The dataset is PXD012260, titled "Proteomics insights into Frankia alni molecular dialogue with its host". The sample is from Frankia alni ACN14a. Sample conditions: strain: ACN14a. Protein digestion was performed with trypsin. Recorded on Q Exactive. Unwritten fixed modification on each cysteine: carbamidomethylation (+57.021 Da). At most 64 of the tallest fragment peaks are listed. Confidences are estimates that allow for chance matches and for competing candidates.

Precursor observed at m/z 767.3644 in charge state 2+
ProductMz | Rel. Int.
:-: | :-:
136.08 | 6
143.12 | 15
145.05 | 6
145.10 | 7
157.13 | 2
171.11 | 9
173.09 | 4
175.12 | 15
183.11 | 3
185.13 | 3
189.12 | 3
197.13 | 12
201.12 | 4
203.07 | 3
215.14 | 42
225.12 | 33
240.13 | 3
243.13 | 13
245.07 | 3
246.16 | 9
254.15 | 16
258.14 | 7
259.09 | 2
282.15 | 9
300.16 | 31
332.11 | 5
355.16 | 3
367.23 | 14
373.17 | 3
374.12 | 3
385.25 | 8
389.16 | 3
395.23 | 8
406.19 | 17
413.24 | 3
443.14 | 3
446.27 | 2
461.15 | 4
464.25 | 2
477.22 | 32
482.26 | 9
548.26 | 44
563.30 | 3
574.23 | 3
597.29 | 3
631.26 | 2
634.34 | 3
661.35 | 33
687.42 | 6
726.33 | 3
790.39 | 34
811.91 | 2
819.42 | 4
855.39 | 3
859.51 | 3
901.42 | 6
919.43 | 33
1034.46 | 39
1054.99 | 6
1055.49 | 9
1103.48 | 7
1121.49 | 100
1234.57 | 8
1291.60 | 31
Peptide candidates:
#1 ELGLSDEELAACAR | 99%
Chemical formula: C62H104N18O25S; Intensity explained: 84%; Bonds covered: 12 of 13; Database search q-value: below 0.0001; Source protein: Adenosine deaminase (Adenosine aminohydrolase) (FRAAL6786, Q0RAY1); Organism: Frankia alni; Neutral mass: 1532.714 Da; Order not shown by the fragments: E1-L2
Identified fragments: 175.12: y1; 246.16: y2; 406.19: y3; 477.22: y4; 548.26: y5; 661.35: y6; 790.39: y7; 919.43: y8; 1034.46: y9; 1121.49: y10; 1234.57: y11; 1291.60: y12; 243.13: b2; 300.16: b3; 413.24: b4; 389.16: y3-17; 901.42: y8-18; 1103.48: y10-18; 225.12: b2-18; 282.15: b3-18; 395.23: b4-18; 482.26: b5-18; 597.29: b6-18; 726.33: b7-18; 215.14: a2; 385.25: a4; 143.12: int(LG-28); 157.13: int(LA-28); 171.11: int(LG); 183.11: int(LS-18); 185.13: int(LA); 201.12: int(LS); 203.07: int(SD); 240.13: int(GLS-18); 245.07: int(DE); 258.14: int(GLS); 259.09: int(EE); 332.11: int(SDE); 373.17: int(GLSD); 374.12: int(DEE); 461.15: int(SDEE)